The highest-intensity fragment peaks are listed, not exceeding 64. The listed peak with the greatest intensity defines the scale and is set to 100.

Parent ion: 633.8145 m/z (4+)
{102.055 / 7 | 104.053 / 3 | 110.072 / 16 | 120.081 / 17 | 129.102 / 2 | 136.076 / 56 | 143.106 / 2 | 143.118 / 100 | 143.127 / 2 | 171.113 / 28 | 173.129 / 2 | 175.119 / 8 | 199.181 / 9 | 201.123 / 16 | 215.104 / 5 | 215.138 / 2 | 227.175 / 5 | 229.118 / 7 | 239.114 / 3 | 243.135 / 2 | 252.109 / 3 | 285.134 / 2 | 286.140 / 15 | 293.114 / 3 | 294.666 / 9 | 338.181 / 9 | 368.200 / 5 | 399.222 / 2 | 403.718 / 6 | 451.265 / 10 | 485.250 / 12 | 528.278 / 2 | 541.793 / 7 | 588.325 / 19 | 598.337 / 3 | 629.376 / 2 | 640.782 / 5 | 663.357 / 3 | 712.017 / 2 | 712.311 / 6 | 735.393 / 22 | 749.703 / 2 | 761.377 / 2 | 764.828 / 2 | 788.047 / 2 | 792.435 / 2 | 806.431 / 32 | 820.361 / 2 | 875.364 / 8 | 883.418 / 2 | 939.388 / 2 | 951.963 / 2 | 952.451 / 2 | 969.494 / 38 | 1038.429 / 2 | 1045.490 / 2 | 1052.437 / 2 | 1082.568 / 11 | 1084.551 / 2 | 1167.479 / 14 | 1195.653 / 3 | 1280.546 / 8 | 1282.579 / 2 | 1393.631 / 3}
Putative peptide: AVDLMTHNYYELLYAFHIYR (confidence 0.99)
Elemental formula: C120H170N28O31S | Calculated monoisotopic mass: 2531.2308 Da | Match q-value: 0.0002 | Protein: Nuclear pore complex protein Nup160 (Nup160, Q9Z0W3) | Location: 1038-1057 | Precursor neutral mass: 2531.229 Da | Order not fixed by the main ion series: A1-V2, M5-E11
Assigned peaks: 175.12 = y1 | 338.18 = y2 | 451.27 = y3 | 588.33 = y4 | 294.67 = y4(2+) | 735.39 = y5 | 368.20 = y5(2+) | 806.43 = y6 | 403.72 = y6(2+) | 969.49 = y7 | 485.25 = y7(2+) | 1082.57 = y8 | 541.79 = y8(2+) | 1195.65 = y9 | 598.34 = y9(2+) | 712.02 = y16(3+) | 749.70 = y17(3+) | 788.05 = y18(3+) | 171.11 = b2 | 286.14 = b3 | 399.22 = b4 | 143.12 = a2 | 199.18 = int LL-28 | 201.12 = int DL-28 | 215.10 = int VD | 215.14 = int EL-28 | 227.18 = int LL | 229.12 = int DL | 239.11 = int TH | 243.14 = int EL | 252.11 = int HN | 285.13 = int FH | 293.11 = int YE | 102.06 = imm(E) | 104.05 = imm(M) | 110.07 = imm(H) | 120.08 = imm(F) | 136.08 = imm(Y)

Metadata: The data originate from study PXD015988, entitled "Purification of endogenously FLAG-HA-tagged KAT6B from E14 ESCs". Organism(s): Mus musculus. Sample conditions: strain: E14 embryonic stem cells; material: nuclear extract; genotype: endogenous N-terminal FLAG-HA-tagged Kat6b; treatment: FLAG affinity purification, bait KAT6B; extract: anti-FLAG pull-down eluate, in-gel trypsin digest. Peptides were produced with trypsin as the protease. Instrument and fragmentation method: Orbitrap Fusion Lumos, HCD.